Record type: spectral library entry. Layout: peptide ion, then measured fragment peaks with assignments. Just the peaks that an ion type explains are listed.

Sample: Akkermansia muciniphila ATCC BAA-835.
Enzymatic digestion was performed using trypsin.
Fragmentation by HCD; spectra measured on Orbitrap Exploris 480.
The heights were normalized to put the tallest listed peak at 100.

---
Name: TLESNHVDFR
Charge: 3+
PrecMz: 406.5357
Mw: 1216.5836
moz: [102.0553, 110.0716, 175.1199, 187.1443, 197.1284, 215.1388, 322.1874, 337.1734, 394.1956, 437.2134, 493.2276, 502.2355, 536.2861, 673.3443, 787.3804, 874.4240]
y: [9, 18, 22, 100, 14, 22, 87, 13, 7, 19, 31, 20, 18, 10, 11, 7]
label: ["imm. E", "imm. H", "y1", "a2", "b2-18", "b2", "y2", "y5^2+", "y6^2+", "y3", "y8-18^2+", "y8^2+", "y4", "y5", "y6", "y7"]
Probability: 99%

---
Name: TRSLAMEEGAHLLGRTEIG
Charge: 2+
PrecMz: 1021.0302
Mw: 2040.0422
moz: [110.0713, 241.1295, 258.1556, 592.2770, 632.3370, 648.8210, 745.4178, 789.3955, 803.4130, 803.9183, 811.9296, 918.4409, 926.9708, 970.5110, 974.9975, 975.4932, 983.5098, 995.5559, 1012.0335, 1012.5192, 1046.4825, 1123.6221, 1183.5682, 1252.6569, 1296.6449, 1512.7623, 1583.8120, 1783.9033]
y: [5, 10, 9, 8, 11, 5, 9, 21, 5, 6, 15, 34, 27, 6, 5, 10, 14, 6, 35, 100, 8, 27, 5, 15, 6, 5, 4, 6]
label: ["imm. H", "b2-17", "b2", "b11^2+", "y6", "b12^2+", "y7", "b7", "b15-17^2+", "b15-17^2+ 13C", "b15^2+", "b8", "b17^2+", "y18^2+", "b18-17^2+", "b18-17^2+ 13C", "b18^2+", "y9", "precursor-18^2+", "precursor-17^2+", "b10", "y11", "b11", "y12", "b12", "y14", "y15", "y17"]
Probability: 99%